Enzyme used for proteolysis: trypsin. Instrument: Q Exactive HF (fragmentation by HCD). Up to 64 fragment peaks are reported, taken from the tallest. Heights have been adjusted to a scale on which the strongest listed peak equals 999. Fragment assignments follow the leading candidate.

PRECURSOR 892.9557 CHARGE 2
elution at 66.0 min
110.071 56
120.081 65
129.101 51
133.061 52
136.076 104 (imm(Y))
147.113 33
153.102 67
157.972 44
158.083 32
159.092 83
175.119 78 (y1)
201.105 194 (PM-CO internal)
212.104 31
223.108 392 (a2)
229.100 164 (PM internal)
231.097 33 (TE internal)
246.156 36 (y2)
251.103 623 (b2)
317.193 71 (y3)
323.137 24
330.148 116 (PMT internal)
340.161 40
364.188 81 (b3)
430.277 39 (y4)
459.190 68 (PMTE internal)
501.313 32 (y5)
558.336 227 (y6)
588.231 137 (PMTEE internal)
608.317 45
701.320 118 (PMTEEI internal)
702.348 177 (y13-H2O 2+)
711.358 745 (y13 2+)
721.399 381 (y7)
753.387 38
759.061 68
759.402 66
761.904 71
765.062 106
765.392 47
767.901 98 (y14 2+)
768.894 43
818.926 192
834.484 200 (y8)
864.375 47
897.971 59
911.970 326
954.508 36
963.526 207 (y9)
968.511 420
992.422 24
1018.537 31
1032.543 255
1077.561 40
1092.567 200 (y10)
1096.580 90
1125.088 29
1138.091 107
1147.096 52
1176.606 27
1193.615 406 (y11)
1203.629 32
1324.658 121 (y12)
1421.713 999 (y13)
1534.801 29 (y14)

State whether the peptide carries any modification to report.
No modification to report.

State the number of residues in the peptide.
The peptide has 16 residues.

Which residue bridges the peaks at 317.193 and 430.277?
gap=113.084; residue=leucine or isoleucine (L/I); residue mass=113.084

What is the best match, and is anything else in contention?
SYIPMTEEIYGAIAAR, probability 0.90